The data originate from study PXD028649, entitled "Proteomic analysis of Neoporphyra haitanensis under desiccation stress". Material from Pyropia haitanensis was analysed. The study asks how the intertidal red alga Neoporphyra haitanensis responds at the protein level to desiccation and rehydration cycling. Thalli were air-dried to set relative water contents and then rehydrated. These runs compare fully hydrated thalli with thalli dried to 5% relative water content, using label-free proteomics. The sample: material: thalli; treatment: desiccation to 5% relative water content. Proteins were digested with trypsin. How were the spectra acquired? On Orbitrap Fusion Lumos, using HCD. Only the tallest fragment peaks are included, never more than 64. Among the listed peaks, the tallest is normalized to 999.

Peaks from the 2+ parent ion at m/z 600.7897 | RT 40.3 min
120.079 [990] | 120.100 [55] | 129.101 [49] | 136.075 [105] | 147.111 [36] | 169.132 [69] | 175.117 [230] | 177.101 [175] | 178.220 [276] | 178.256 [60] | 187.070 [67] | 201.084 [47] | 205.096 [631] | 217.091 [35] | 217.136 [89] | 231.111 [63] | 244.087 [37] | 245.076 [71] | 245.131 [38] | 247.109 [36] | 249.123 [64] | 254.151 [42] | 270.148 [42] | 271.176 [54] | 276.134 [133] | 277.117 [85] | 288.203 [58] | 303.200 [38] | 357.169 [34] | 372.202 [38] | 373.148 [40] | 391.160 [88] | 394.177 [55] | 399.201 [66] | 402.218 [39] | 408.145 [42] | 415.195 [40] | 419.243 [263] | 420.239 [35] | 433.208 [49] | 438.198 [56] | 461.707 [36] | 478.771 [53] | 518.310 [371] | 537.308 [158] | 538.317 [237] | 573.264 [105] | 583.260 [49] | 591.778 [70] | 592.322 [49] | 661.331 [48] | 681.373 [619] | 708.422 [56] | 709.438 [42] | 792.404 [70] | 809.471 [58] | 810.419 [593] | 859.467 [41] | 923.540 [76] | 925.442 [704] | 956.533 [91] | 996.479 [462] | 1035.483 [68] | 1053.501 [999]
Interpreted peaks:
* 175.117 = y1 +R
* 288.203 = y2 +L
* 419.243 = y3 +M
* 518.310 = y4 +V
* 681.373 = y5 +Y
* 810.419 = y6 +E
* 925.442 = y7 +D
* 996.479 = y8 +A
* 1053.501 = y9 +G
* 205.096 = b2 +FG
* 276.134 = b3 +A
* 391.160 = b4 +D
* 271.176 = y2-NH3
* 402.218 = y3-NH3
* 792.404 = y6-H2O
* 1035.483 = y9-H2O
* 373.148 = b4-H2O
* 177.101 = a2
* 591.778 = precursor-H2O(2+)
* 187.070 = AD internal
* 217.136 = ML-CO internal
* 245.076 = DE internal
* 245.131 = ML internal
* 394.177 = YVM internal
* 120.079 = Imm-F
* 136.075 = Imm-Y
Likeliest peptide: FGADEYVMLR, 0.99
Chemical formula: C54H81N13O16S; Theoretical neutral mass: 1199.5645 Da; Error: +0.3 ppm; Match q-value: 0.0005; Protein match: Uncharacterized protein (I4F81_006046, A0ACC3BZM7); Protein positions: 441-450; Stretches of unproven order: none